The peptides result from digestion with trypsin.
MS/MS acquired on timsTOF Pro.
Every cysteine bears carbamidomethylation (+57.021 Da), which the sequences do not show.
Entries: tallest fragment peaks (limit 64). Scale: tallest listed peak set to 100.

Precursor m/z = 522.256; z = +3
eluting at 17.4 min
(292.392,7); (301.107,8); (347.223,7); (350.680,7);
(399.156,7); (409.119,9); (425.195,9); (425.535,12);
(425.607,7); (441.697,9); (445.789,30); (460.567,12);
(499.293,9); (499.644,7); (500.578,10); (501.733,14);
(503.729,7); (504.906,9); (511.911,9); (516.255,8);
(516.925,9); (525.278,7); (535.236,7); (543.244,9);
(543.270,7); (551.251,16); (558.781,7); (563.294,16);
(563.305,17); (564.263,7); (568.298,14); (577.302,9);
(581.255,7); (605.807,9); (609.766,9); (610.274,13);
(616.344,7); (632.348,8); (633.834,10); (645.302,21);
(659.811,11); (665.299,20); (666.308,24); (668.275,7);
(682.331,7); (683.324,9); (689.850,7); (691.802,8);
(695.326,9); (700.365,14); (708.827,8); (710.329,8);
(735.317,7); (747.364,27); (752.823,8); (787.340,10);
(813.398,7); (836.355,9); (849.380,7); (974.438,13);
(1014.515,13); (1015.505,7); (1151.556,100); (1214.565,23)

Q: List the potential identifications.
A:
* ADNIHWQHTDVTK (confidence 99%)

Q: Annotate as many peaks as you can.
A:
mz,ion
347.223,y3
563.305,y5
700.365,y6
350.680,y6^2+
1014.515,y8
1151.556,y9
689.850,y11^2+
747.364,y12^2+
551.251,b5
501.733,b8^2+
609.766,b10^2+
683.324,y6-17
543.244,b9-18^2+
516.255,precursor-18^3+

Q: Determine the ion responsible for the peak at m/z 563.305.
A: For m/z 563.305, the assignment is y5: the last 5 residues (TDVTK), charge 1+.

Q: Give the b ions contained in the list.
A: b5, b8 and b10.

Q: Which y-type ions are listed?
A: y3, y5, y6, y8, y9, y11 and y12.